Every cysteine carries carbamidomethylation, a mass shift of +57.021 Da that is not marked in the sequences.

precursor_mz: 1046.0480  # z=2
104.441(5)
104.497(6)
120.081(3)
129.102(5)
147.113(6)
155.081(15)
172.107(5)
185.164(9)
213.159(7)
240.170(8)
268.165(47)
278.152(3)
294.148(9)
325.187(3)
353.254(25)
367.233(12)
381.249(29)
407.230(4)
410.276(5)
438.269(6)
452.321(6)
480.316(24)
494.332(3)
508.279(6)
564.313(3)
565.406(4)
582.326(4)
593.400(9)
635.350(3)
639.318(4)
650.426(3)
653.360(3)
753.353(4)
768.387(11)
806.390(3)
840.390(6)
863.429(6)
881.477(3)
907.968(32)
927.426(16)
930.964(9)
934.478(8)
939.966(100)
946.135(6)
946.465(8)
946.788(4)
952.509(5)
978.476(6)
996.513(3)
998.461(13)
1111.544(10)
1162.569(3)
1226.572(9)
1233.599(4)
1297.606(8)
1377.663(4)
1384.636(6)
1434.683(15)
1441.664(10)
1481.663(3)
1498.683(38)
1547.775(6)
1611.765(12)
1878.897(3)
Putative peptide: VLPGLIGGSADLASSNMTLM[Oxidation]K (prob. 99%)
Mods: oxidation on M20 | Precursor error: +3.0 ppm | Share of listed intensity explained: 79% | Bond coverage: 18 of 20 | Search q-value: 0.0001 | Precursor neutral mass: 2090.081 Da | Order not fixed by the main ion series: P3-G4, S15-N16
Annotation: 129.102 y1-H2O, 147.113 y1, 155.081 PG internal, 185.164 a2, 213.159 b2, 268.165 LPG internal, 294.148 y2, 367.233 b4, 381.249 LPGL internal, 407.230 y3, 438.269 PGLIG internal, 452.321 a5, 480.316 b5, 508.279 y4, 565.406 a6, 593.400 b6, 639.318 y5, 650.426 b7, 806.390 y16++, 840.390 y7, 863.429 y8-CH4SO, 907.968 y19-CH4SO++, 927.426 y8, 930.964 y19-H2O++, 939.966 y19++, 996.513 y20++, 998.461 y9, 1111.544 y10, 1162.569 y11-CH4SO, 1226.572 y11, 1297.606 y12, 1377.663 y14-CH4SO, 1384.636 y13, 1434.683 y15-CH4SO, 1441.664 y14, 1481.663 y15-NH3, 1498.683 y15, 1547.775 y16-CH4SO, 1611.765 y16

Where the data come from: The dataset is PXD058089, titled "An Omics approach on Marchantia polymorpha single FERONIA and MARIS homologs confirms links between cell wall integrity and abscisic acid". The sample was prepared from Marchantia polymorpha. The sample: run type: fraction series; material: thallus with rhizoids; pooled conditions: Tak-1, Tak-2, Mpfer-1, Mpmri-1; extract: strong cation exchange fractionation; fraction: SCX fraction 5. Enzyme used for proteolysis: trypsin. MS instrument: Q Exactive Plus | fragmentation: HCD.